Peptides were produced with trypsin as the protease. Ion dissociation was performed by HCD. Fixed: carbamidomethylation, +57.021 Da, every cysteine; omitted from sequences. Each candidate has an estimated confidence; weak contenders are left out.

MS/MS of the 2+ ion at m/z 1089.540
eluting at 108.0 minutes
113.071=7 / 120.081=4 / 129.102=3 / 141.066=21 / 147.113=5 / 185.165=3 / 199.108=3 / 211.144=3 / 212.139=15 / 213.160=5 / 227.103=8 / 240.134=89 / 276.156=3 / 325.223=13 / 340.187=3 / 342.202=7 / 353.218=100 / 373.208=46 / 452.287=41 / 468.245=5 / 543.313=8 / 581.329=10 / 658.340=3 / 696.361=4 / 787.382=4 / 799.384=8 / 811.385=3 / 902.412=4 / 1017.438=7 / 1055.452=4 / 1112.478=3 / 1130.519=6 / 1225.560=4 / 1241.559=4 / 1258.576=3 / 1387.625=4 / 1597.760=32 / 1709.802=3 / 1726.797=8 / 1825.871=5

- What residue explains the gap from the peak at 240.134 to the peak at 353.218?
  The difference is 113.084, which corresponds to leucine or isoleucine (L/I), residue mass 113.084.

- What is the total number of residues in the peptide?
  A total of 19 residues.

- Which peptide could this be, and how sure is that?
  (+43.01)-PVIVEPLEQLDDEDGLPEK
ID confidence: 0.99

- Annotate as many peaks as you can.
  a1+ = 113.071; y1-H2O+ = 129.102; b1+ = 141.066; y1+ = 147.113; internal-VI-CO = 185.165; internal-EP-CO = 199.108; internal-PL = 211.144; a2+ = 212.139; internal-VI = 213.160; internal-EP = 227.103; b2+ = 240.134; y2+ = 276.156; a3+ = 325.223; internal-EPL = 340.187; internal-IVE = 342.202; b3+ = 353.218; y3+ = 373.208; b4+ = 452.287; internal-PLEQ = 468.245; y5+ = 543.313; b5+ = 581.329; y6+ = 658.340; internal-PLEQLD = 696.361; y7+ = 787.382; y14++ = 799.384; y8+ = 902.412; y9+ = 1017.438; y10+ = 1130.519; y11-NH3+ = 1241.559; y11+ = 1258.576; y12+ = 1387.625; y14+ = 1597.760; y15+ = 1726.797; y16+ = 1825.871